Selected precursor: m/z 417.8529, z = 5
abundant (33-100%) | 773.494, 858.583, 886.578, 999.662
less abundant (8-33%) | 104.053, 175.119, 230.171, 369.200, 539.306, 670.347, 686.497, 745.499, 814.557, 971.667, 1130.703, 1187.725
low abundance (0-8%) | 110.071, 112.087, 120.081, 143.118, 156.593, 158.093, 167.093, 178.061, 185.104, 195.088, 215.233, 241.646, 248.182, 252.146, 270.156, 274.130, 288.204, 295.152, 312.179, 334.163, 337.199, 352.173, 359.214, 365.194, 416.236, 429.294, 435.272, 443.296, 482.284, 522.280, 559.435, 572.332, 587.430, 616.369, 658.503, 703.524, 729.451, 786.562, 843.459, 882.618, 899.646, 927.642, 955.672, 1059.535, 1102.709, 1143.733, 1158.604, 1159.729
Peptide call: (+229.16)-K(+229.16)VQLVTDRDHFIR [confident]
PTMs: a TMT 6/10/11-plex tag on the N-terminus and a TMT 6/10/11-plex tag on K1 | Chemical formula: C88[13C]8H159N25[15N]2O24 | Mass error: +1.0 ppm | Share of listed intensity explained: 20% | Bond coverage: 10 of 12 | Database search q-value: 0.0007 | Organism: Homo sapiens | Precursor neutral mass: 2084.228 Da
Interpreted peaks: 175.12 is y(1) | 814.56 is b(3) | 686.50 is b(2) | 230.17 is intact tag | 786.56 is a(3) | 1059.54 is y(8) | 110.07 is immonium H | 658.50 is a(2) | 587.43 is b(1) | 158.09 is y(1)-NH3 | 120.08 is immonium F | 899.65 is a(4) | 559.44 is a(1) | 288.20 is y(2) | 572.33 is y(4) | 843.46 is y(6) | 927.64 is b(4) | 1158.60 is y(9) | 435.27 is y(3) | 112.09 is immonium R-NH3

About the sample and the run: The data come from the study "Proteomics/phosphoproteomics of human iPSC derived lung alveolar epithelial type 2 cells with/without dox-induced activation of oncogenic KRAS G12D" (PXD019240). The sample material stems from Homo sapiens. The sample: strain: iPSC line with NKX2-1 GFP and SFTPC tdTomato reporters; material: iPSC-derived alveolar epithelial type 2 cells; genotype: doxycycline-inducible KRAS G12D in AAVS1; extract: whole proteome; tmt mix: doxycycline vs vehicle. The digestion used trypsin. Instrument of acquisition: Q Exactive HF-X. Fragment m/z values are singly charged equivalents where a charge could be assigned, and as recorded otherwise.